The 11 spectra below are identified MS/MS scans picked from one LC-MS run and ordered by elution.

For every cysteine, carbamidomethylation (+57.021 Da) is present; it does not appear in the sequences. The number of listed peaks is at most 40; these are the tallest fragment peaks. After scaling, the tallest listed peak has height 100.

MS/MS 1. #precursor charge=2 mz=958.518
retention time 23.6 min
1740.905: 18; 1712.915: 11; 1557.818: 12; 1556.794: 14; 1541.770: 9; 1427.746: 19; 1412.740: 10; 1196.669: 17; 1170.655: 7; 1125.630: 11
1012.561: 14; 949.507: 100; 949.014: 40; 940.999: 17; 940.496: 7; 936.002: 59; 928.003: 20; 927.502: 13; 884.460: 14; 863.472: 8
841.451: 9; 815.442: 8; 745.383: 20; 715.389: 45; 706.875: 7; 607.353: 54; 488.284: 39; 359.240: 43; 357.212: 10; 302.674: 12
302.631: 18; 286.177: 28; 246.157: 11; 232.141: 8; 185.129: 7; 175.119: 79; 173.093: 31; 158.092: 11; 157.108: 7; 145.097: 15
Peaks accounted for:
175.12 → y1+
246.16 → y2+
359.24 → y3+
488.28 → y4+
745.38 → y6+
607.35 → y10++
715.39 → y12++
815.44 → y14++
173.09 → b2+
286.18 → b3+
357.21 → b4+
1170.66 → b11+
1427.75 → b13+
1556.79 → b14+
1740.91 → b16+
157.11 → y1-H2O+
158.09 → y1-NH3+
884.46 → y7-NH3+
1012.56 → y8-NH3+
1125.63 → y9-NH3+
1196.67 → y10-NH3+
1412.74 → y12-NH3+
706.88 → y12-NH3++
863.47 → y15-NH3++
145.10 → a2+
1712.92 → a16+
949.01 → parent-H2O++
949.51 → parent-NH3++
185.13 → int AL
Best hit: TALAESEALKRQEELAR selected as M+1, 0.99

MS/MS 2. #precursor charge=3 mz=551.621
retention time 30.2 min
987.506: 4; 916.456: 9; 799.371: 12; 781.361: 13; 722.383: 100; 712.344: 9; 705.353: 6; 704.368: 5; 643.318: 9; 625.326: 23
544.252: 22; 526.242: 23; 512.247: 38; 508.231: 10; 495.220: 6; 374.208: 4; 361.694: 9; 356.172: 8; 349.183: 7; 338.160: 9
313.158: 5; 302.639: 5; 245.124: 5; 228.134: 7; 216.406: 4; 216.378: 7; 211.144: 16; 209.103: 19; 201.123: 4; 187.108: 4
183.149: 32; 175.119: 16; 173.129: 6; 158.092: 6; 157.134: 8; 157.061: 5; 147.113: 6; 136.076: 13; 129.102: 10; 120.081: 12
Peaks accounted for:
175.12 → y1+
349.18 → y3+
512.25 → y4+
625.33 → y5+
722.38 → y6+
361.69 → y6++
209.10 → b2+
356.17 → b3+
544.25 → b5+
643.32 → b6+
158.09 → y1-NH3+
245.12 → y2-NH3+
495.22 → y4-NH3+
704.37 → y6-H2O+
705.35 → y6-NH3+
338.16 → b3-H2O+
526.24 → b5-H2O+
313.16 → b6-H2O++
712.34 → b7-H2O+
799.37 → b8-H2O+
173.13 → int TV-CO
183.15 → int LP-CO
187.11 → int VS
201.12 → int TV
211.14 → int LP
374.21 → int PIY
120.08 → imm(F)
136.08 → imm(Y)
Best hit: HAFSTVSSLPIYSSR selected as M+1, 0.99

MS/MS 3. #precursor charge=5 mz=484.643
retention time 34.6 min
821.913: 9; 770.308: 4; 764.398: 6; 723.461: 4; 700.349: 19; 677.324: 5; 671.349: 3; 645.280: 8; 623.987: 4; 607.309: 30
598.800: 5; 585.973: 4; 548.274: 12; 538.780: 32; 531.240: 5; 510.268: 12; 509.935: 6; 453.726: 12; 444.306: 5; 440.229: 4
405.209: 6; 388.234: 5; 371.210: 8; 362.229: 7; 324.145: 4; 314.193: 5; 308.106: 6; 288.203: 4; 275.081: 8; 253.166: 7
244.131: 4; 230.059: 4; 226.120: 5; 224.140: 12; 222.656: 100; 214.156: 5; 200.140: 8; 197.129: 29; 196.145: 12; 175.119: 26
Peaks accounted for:
175.12 → y1+
444.31 → y3+
222.66 → y3++
453.73 → y7++
510.27 → y8++
538.78 → y9++
607.31 → y10++
405.21 → y10+++
700.35 → y11++
764.40 → y12++
509.94 → y12+++
821.91 → y13++
548.27 → y13+++
585.97 → y14+++
623.99 → y15+++
677.32 → y16+++
314.19 → y2-NH3+
671.35 → y5-NH3+
598.80 → y10-NH3++
224.14 → b2-H2O+
371.21 → b3-H2O+
531.24 → b4-H2O+
645.28 → b5-H2O+
214.16 → a2+
244.13 → int DK
275.08 → int CN
308.11 → int FC
324.15 → int WH
Best hit: QLFCNIDKWHGLSMEDIRR selected as M+1, 0.99

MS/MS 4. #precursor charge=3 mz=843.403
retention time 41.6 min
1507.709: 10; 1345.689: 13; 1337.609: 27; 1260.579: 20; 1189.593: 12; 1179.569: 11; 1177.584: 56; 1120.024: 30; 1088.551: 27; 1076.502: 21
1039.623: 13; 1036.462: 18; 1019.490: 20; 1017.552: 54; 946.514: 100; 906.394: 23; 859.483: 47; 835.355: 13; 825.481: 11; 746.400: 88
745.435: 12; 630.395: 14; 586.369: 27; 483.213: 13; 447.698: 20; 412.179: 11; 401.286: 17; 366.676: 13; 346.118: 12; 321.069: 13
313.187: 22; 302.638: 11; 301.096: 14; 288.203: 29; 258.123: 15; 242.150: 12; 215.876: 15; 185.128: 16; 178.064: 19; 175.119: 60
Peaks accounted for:
175.12 → y1+
288.20 → y2+
401.29 → y3+
586.37 → y5+
746.40 → y6+
859.48 → y7+
946.51 → y8+
1017.55 → y9+
1177.58 → y10+
1337.61 → y11+
1507.71 → y13+
835.36 → b7+
906.39 → b8+
1019.49 → b9+
1076.50 → b10+
1189.59 → b11+
185.13 → int AI
242.15 → int AIG
258.12 → int AW
321.07 → int CC
346.12 → int CNA
Best hit: MKGCTAWAIGLCCASLCNAILR selected as M+2, 0.99

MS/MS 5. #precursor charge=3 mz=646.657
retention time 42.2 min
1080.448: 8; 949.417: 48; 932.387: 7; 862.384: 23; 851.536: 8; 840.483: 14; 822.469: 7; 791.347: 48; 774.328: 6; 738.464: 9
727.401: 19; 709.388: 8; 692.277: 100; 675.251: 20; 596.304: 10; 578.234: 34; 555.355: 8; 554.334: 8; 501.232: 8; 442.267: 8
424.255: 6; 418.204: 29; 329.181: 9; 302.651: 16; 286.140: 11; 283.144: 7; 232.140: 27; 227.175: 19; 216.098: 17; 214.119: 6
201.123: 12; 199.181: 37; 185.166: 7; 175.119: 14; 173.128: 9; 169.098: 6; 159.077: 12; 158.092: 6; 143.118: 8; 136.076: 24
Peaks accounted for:
175.12 → y1+
232.14 → y2+
418.20 → y4+
578.23 → y5+
692.28 → y6+
791.35 → y7+
862.38 → y8+
949.42 → y9+
227.18 → b2+
442.27 → b4+
555.36 → b5+
727.40 → b7+
840.48 → b8+
158.09 → y1-NH3+
675.25 → y6-NH3+
774.33 → y7-NH3+
932.39 → y9-NH3+
424.26 → b4-H2O+
709.39 → b7-H2O+
822.47 → b8-H2O+
199.18 → a2+
159.08 → int SA
173.13 → int LS-CO
201.12 → int LS
214.12 → int VN
216.10 → int SQ
286.14 → int LGD
329.18 → int LSQ
Best hit: LLSQLGDLM(ox)SAVNCGEGR selected as M+2, 0.90

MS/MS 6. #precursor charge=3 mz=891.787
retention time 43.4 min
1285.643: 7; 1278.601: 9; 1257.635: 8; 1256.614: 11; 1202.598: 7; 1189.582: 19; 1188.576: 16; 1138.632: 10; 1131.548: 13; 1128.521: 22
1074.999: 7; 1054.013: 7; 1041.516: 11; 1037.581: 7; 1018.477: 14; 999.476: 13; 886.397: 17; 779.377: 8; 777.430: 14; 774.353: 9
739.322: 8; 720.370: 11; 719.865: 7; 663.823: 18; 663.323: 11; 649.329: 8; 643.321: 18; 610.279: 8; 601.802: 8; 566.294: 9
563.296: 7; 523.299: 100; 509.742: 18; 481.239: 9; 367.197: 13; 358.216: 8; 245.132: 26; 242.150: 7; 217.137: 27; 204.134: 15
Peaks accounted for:
204.13 → y2+
367.20 → y3+
481.24 → y4+
610.28 → y5+
739.32 → y6+
886.40 → y7+
999.48 → y8+
1128.52 → y9+
1256.61 → y10+
1054.01 → y18++
245.13 → b2+
358.22 → b3+
1018.48 → b9+
509.74 → b9++
1131.55 → b10+
1202.60 → b11+
601.80 → b11++
1285.64 → b12-H2O+
643.32 → b12-H2O++
217.14 → a2+
Best hit: IMLAHAEHDLATLKELFEENYGK selected as M+1, 0.99

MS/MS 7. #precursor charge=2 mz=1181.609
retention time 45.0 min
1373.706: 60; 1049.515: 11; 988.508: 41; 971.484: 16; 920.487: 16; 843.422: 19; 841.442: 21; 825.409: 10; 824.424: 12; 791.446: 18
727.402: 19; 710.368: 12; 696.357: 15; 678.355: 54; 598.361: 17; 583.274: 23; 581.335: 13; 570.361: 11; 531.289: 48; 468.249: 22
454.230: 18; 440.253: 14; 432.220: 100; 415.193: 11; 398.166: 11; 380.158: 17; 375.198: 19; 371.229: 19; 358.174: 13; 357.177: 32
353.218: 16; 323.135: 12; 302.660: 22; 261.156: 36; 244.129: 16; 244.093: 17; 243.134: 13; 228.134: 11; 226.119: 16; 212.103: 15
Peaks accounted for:
261.16 → y2+
375.20 → y3+
432.22 → y4+
531.29 → y5+
678.36 → y6+
791.45 → y7+
920.49 → y8+
1049.52 → y9+
1373.71 → y12+
371.23 → b3+
598.36 → b5+
727.40 → b6+
841.44 → b7+
988.51 → b8+
244.13 → y2-NH3+
358.17 → y3-NH3+
415.19 → y4-NH3+
353.22 → b3-H2O+
468.25 → b4-NH3+
581.34 → b5-NH3+
710.37 → b6-NH3+
824.42 → b7-NH3+
971.48 → b8-NH3+
570.36 → a5+
212.10 → int PN
228.13 → int NL
243.13 → int LE
244.09 → int EN
357.18 → int LEN
454.23 → int PNLE
583.27 → int PNLEE
696.36 → int PNLEEL
Best hit: KLENLENFPNLEELFVGNNK selected as M+1, 0.99

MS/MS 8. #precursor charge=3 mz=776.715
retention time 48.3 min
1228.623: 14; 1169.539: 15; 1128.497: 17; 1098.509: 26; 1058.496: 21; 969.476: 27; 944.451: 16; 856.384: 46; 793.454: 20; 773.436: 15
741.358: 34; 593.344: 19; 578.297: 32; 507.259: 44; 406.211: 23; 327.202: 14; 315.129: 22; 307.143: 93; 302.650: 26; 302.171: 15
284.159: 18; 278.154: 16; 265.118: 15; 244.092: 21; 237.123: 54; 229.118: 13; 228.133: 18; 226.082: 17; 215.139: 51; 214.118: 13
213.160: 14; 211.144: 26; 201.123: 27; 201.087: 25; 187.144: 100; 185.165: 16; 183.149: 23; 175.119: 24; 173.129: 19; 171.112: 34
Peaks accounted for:
307.14 → y2+
406.21 → y3+
507.26 → y4+
578.30 → y5+
741.36 → y6+
856.38 → y7+
969.48 → y8+
1098.51 → y9+
1169.54 → y10+
215.14 → b2+
302.17 → b3+
284.16 → b3-H2O+
187.14 → a2+
173.13 → int LS-CO
201.09 → int AE
201.12 → int LS
226.08 → int EN-H2O
228.13 → int NI
229.12 → int LD
244.09 → int EN
315.13 → int AEN
Best hit: TLSLMNIAENAAELDYATVCK selected as M+1, 0.98

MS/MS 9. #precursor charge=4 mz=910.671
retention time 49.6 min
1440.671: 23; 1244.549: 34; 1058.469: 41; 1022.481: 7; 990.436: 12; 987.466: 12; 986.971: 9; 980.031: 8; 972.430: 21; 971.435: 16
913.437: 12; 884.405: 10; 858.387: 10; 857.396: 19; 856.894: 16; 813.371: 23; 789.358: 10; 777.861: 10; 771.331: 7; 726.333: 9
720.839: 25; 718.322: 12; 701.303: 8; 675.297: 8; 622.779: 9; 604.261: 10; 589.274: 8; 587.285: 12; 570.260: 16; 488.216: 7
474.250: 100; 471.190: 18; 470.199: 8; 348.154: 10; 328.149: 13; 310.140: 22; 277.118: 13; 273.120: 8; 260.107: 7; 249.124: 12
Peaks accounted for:
474.25 → y4+
589.27 → y5+
726.33 → y6+
813.37 → y7+
884.41 → y8+
971.44 → y9+
1058.47 → y10+
1244.55 → y11+
622.78 → y11++
1440.67 → y13+
720.84 → y13++
777.86 → y14++
856.89 → y16++
913.44 → y17++
986.97 → y18++
1022.48 → y19++
260.11 → b2+
488.22 → b4+
587.29 → b5+
718.32 → b6+
789.36 → b7+
990.44 → b9+
471.19 → b4-NH3+
570.26 → b5-NH3+
701.30 → b6-NH3+
858.39 → b8-H2O+
972.43 → b9-H2O+
249.12 → int TF
273.12 → int ASN
277.12 → int FE
310.14 → int PET-H2O
328.15 → int PET
348.15 → int FEA
604.26 → int PETFE
675.30 → int PETFEA
857.40 → y16++ M+1
987.47 → y18++ M+1
Best hit: QMLDVMASNPETFEAFLSANPVWSSASHDPAMR selected as M+3, 0.99

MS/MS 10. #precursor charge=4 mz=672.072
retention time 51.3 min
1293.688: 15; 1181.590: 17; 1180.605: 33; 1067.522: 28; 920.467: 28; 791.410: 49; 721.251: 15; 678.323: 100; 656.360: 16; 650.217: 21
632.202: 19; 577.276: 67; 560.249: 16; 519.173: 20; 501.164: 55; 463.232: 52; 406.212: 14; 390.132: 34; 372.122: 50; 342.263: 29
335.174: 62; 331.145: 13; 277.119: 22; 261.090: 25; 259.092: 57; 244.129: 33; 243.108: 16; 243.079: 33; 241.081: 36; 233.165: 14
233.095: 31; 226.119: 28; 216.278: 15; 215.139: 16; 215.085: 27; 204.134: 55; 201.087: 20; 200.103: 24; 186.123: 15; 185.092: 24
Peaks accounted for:
204.13 → y2+
335.17 → y3+
406.21 → y4+
463.23 → y5+
577.28 → y6+
678.32 → y7+
791.41 → y8+
1067.52 → y10+
1180.61 → y11+
1293.69 → y12+
261.09 → b2+
390.13 → b3+
519.17 → b4+
650.22 → b5+
721.25 → b6+
186.12 → y2-H2O+
560.25 → y6-NH3+
243.08 → b2-H2O+
372.12 → b3-H2O+
501.16 → b4-H2O+
632.20 → b5-H2O+
233.10 → a2+
200.10 → int AQ
201.09 → int AE
215.14 → int LT
241.08 → int EE-H2O
243.11 → int NGA
244.13 → int DK
259.09 → int EE
277.12 → int FE
331.15 → int MAQ
Best hit: EMEEMAQAEVDKILFELTNGAMGK selected as M+1, 0.99

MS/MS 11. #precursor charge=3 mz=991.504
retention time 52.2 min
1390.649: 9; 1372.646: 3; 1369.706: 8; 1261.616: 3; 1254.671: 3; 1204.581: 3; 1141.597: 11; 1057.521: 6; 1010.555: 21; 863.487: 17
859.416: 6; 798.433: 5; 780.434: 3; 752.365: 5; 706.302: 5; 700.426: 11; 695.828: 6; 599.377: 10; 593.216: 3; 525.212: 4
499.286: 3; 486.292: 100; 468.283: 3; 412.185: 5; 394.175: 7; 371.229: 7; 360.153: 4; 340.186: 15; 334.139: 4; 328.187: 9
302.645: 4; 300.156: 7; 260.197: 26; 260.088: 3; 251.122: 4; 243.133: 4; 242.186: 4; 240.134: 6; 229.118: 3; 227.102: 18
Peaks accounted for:
260.20 → y2+
486.29 → y4+
599.38 → y5+
700.43 → y6+
863.49 → y7+
1010.56 → y8+
1141.60 → y9+
1254.67 → y10+
1369.71 → y11+
371.23 → b3+
499.29 → b4+
798.43 → b7+
1057.52 → b10+
1204.58 → b11+
1261.62 → b12+
1390.65 → b13+
695.83 → b13++
752.37 → b14++
859.42 → b16++
242.19 → y2-H2O+
468.28 → y4-H2O+
240.13 → b2-H2O+
1372.65 → b13-H2O+
227.10 → int PE
229.12 → int DL
243.13 → int EL
260.09 → int SGD
300.16 → int GEL
328.19 → int LVD
334.14 → int FGE
340.19 → int IPE
394.18 → int FYT-H2O
412.19 → int FYT
Best hit: EKLQGELSGDFGELVDLMFYTIPELK selected as M+1, 0.99

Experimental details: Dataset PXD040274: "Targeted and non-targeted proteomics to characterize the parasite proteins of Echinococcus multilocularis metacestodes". The sample was prepared from Echinococcus multilocularis. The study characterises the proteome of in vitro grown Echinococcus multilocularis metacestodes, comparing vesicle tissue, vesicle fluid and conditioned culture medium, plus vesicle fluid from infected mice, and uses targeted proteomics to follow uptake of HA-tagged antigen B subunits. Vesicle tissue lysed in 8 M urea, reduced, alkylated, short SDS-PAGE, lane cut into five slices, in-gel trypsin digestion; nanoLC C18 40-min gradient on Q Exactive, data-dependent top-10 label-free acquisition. Conditions of this sample: material: metacestode vesicle tissue; method: nanoLC C18, Q Exactive, data-dependent label-free. Digestion: trypsin. The peptide ions were fragmented by HCD.